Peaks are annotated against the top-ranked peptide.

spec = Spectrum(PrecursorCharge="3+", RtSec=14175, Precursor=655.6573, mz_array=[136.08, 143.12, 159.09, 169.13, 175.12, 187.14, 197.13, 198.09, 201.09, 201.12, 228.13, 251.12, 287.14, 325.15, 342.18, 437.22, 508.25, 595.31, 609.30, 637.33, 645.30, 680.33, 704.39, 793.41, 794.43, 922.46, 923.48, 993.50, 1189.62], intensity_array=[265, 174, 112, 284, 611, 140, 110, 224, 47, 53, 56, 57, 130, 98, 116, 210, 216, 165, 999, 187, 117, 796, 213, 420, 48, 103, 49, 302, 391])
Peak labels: 175.12: y1, 437.22: y3, 508.25: y4, 609.30: y5, 680.33: y6, 793.41: y7, 922.46: y8, 993.50: y9, 1189.62: y11, 595.31: y11^2, 287.14: b4, 645.30: b8, 198.09: b3-H2O, 169.13: int. PV-CO, 197.13: int. PV, 201.09: int. AE, 228.13: int. AGV
Peptide: GSAAMAGVMPVAELATAFDR (confident)
Formula: C84H137N23O27S2
Theoretical neutral mass: 1963.9496 Da
Precursor mass error: +0.3 ppm
Share of listed intensity explained: 77%
Bond coverage: 11 of 19
Protein's organism: Pseudomonas putida
Measured neutral mass: 1963.950 Da
Order taken from the database: G1-A4, M5-V8, P10-V11, F18-D19

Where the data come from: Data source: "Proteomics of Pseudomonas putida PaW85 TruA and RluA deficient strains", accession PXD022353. Organism(s): Pseudomonas putida KT2440. Experimental condition: strain: PaW85 (KT2440 isogenic); material: whole cells; genotype: truA deletion; medium: M9 glucose + casamino acids; time: mid-log phase. Proteins were proteolysed with trypsin. Which instrument? LTQ Orbitrap XL.